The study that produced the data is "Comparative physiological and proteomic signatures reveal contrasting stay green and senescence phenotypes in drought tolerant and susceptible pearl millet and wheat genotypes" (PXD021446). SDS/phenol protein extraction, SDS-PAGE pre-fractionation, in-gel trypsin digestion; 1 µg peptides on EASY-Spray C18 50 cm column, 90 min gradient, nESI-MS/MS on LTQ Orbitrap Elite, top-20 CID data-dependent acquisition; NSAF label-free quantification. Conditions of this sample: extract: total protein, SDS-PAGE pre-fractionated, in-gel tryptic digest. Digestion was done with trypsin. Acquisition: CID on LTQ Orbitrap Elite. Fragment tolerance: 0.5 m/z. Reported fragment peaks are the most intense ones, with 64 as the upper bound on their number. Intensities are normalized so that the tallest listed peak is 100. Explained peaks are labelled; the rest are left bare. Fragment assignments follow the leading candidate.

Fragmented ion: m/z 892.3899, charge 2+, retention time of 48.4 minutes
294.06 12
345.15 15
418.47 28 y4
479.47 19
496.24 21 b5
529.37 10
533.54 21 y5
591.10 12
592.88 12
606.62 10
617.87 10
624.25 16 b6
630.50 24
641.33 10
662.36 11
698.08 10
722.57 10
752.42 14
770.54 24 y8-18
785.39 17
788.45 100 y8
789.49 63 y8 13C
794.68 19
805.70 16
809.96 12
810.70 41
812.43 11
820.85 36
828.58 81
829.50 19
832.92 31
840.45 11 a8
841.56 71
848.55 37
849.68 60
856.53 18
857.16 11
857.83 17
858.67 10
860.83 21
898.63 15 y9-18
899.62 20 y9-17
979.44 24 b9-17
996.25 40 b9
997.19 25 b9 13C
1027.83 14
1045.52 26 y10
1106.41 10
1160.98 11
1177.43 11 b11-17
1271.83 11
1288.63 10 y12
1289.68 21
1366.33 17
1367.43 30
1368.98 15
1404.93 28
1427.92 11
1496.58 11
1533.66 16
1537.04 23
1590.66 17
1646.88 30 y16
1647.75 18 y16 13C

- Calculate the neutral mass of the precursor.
  That works out to 1782.765 Da: (m/z − 1.00728) × 2.

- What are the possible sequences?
  1. HGGEDQDEQPTGDGLTK | 0.99

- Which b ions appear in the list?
  b5, b6 and b9.

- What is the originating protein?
  Peptidase C14 caspase domain-containing protein (LOC100415872, A0A9R1JVK9, Triticum aestivum), residues 196 to 212; number of other genes with the same peptide: 3.

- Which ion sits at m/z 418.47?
  At m/z 418.47: y4, corresponding to the last 4 residues (GLTK), charge 1+.